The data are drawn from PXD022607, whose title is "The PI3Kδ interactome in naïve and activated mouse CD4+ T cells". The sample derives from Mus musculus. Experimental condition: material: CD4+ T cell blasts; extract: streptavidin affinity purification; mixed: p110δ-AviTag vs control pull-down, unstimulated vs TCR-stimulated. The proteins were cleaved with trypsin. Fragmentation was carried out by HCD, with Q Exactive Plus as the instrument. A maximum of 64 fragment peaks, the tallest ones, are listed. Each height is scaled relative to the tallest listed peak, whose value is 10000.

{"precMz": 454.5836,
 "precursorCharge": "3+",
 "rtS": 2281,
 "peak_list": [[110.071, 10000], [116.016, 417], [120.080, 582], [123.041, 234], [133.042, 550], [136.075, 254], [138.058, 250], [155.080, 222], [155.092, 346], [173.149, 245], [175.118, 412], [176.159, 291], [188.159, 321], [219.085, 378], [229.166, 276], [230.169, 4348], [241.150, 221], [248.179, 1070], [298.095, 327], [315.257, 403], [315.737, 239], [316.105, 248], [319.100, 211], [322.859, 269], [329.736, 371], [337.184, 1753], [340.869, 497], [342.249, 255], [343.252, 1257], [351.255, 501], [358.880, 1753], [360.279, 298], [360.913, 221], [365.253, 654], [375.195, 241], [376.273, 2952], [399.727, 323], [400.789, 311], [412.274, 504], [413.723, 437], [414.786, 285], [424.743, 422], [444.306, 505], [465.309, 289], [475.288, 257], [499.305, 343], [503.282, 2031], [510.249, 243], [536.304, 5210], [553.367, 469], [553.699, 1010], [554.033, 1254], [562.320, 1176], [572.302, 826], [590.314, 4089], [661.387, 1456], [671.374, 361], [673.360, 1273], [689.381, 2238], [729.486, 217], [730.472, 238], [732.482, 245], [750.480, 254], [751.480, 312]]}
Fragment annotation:
110.071: imm. H
536.304: y2+
230.169: cleaved tag
590.314: b3+
376.273: y1+
689.381: b4+
503.282: b2+
337.184: y3++
661.387: a4+
673.360: y3+
343.252: b1+
562.320: a3+
572.302: b3-H2O+
133.042: imm. C(cam)
413.723: b5++
315.257: a1+
671.374: b4-H2O+
298.095: int HC[Carbamidomethyl]
475.288: a2+
510.249: y6++
Possible identities: {"[TMT6plex]-LC[Carbamidomethyl]SVHC[Carbamidomethyl]K[TMT6plex]": "firm"}
Formula: C52[13C]8H102N14[15N]2O15S2 | Intensity explained: 69% | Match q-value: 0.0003 | Source protein: Myc-associated zinc finger protein (Maz, A0A0U1RNL9) | Location: 456-462 | Species: Mus musculus | Measured neutral mass: 1360.729 Da